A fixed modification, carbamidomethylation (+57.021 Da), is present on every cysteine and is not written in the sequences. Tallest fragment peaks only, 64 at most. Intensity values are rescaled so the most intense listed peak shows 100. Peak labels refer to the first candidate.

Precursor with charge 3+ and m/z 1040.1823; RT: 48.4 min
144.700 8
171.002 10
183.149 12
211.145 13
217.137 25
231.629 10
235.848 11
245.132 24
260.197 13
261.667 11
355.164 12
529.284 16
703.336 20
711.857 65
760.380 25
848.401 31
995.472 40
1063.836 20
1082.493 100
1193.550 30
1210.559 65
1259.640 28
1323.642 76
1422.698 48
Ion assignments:
260.197 y(2) +LK
848.401 y(8)
995.472 y(9) +F
1082.493 y(10) +S
1210.559 y(11) +Q
1323.642 y(12) +I
245.132 b(2) +MI
1422.698 b(13)
711.857 b(13)++
760.380 b(14)++ +P
703.336 b(13)-NH3++
217.137 a(2)
183.149 PL-CO internal
211.145 PL internal
Assignment: MIVCVAVVGHQNNPLYIQSFTDADDALK 90%
Chemical formula: C137H216N36O43S2
Precursor error: -0.4 ppm
Intensity explained: 78%
Bond coverage: 9 of 27
Protein: Trafficking protein particle complex subunit 2-like protein (At2g20930, A0A178VLL4)
Species: Arabidopsis thaliana
Precursor neutral mass: 3117.525 Da
Residues the ladder does not order: M1-I2, V3-N13, L15-Y16, T21-A26, L27-K28

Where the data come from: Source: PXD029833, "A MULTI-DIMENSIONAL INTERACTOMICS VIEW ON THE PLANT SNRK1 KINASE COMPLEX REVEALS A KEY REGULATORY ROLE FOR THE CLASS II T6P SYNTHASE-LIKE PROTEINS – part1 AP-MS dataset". The sample originates from Arabidopsis thaliana. The enzyme used for digestion was trypsin.